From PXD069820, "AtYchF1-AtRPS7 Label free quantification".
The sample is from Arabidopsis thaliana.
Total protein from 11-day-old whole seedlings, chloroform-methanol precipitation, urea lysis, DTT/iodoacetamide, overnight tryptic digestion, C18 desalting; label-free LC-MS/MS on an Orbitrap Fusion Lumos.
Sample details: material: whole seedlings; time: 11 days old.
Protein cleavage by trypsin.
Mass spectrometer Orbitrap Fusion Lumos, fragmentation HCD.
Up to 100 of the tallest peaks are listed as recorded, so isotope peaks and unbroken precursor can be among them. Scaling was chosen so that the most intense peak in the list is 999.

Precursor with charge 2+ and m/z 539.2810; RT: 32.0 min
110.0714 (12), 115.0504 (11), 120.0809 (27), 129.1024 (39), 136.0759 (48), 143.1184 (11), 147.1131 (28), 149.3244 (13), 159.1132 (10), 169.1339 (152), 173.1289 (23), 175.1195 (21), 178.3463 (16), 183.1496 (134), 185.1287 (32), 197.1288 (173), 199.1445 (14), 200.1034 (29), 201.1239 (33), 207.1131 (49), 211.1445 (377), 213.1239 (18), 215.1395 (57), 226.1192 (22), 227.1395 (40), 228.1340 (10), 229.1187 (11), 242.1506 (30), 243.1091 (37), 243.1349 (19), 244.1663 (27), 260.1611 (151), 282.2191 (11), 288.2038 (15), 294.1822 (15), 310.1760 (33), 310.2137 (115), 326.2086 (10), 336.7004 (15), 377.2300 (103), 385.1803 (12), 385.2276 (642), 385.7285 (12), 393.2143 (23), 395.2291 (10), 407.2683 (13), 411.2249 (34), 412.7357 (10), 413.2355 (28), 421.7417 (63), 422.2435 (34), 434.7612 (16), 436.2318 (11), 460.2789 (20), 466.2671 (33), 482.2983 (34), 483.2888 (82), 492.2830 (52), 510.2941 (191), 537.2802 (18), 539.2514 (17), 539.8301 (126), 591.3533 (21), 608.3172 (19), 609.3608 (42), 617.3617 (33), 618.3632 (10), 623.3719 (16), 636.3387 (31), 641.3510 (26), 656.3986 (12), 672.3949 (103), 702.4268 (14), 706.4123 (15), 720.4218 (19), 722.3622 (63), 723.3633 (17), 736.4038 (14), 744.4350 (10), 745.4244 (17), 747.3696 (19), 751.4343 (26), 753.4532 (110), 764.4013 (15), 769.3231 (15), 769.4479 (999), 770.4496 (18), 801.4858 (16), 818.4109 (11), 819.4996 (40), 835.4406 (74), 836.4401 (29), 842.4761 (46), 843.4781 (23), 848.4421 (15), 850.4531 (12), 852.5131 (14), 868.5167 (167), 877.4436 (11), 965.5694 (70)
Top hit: ELAQDLNFK [strong, 90%]
Chemical formula: C48H76N12O16 | Precursor error: -2.6 ppm | Share of listed intensity explained: 6%
Fragment matches: 147.1131 is y1+, 294.1822 is y2+, 636.3387 is y5+, 764.4013 is y6+, 835.4406 is y7+, 243.1349 is b2+, 129.1024 is y1-H2O+, 747.3696 is y6-NH3+, 818.4109 is y7-NH3+, 215.1395 is a2+, 120.0809 is immonium F, 836.4401 is y7+ M+1